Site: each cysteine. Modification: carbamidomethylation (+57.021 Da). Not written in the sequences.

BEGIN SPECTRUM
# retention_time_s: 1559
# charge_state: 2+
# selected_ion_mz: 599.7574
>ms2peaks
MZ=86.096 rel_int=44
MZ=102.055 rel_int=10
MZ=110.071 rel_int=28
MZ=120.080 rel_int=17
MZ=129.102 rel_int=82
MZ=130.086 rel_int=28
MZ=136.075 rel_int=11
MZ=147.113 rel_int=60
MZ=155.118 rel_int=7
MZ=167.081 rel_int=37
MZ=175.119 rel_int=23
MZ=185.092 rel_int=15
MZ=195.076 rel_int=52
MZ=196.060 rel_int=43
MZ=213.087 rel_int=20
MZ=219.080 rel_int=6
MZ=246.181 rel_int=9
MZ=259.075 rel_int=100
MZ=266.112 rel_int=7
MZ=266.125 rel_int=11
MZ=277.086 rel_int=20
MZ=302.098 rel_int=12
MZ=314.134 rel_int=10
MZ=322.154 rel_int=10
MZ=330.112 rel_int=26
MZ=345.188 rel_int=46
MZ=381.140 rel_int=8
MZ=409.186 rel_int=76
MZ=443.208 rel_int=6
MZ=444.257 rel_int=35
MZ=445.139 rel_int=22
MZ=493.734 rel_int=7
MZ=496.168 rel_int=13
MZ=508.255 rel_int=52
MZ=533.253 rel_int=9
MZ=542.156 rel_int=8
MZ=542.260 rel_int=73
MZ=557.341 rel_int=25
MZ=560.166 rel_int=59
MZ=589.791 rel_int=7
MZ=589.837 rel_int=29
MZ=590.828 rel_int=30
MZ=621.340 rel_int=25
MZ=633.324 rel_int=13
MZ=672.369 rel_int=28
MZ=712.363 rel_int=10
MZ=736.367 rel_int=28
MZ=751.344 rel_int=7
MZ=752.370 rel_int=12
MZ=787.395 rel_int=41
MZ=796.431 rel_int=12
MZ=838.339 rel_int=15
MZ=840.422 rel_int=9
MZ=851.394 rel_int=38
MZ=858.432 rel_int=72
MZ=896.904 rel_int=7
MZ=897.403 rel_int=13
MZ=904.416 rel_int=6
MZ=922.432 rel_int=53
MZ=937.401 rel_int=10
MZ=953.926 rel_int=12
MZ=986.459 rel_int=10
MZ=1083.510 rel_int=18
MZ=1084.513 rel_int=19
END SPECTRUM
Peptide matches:
1. EM(ox)ADDLVSM(ox)R [0.99]
PTMs: oxidation on M2 and oxidation on M9
Intensity explained: 53%
Backbone bonds with an ion: 8 of 9
Fragment ions:
m/z 86.096: Imm-L/I
m/z 102.055: a(1)
m/z 175.119: y(1)
m/z 213.087: b(2)-64
m/z 259.075: b(2)-18
m/z 277.086: b(2)
m/z 302.098: internal ADD
m/z 322.154: y(2)
m/z 330.112: b(3)-18
m/z 345.188: y(3)-64
m/z 409.186: y(3)
m/z 444.257: y(4)-64
m/z 445.139: b(4)-18
m/z 508.255: y(4)
m/z 557.341: y(5)-64
m/z 560.166: b(5)-18
m/z 621.340: y(5)
m/z 672.369: y(6)-64
m/z 736.367: y(6)
m/z 787.395: y(7)-64
m/z 851.394: y(7)
m/z 858.432: y(8)-64
m/z 904.416: y(8)-18
m/z 922.432: y(8)

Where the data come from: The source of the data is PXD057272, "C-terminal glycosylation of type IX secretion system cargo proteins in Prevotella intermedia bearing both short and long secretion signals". Source species: Prevotella intermedia ATCC 25611 = DSM 20706. Sample details: strain: ATCC 25611; medium: brain-heart infusion and tryptic soy broth with hemin, vitamin K and cysteine; time: 24 h growth. Proteolysis: trypsin. Note that the instrument was Orbitrap Fusion Lumos.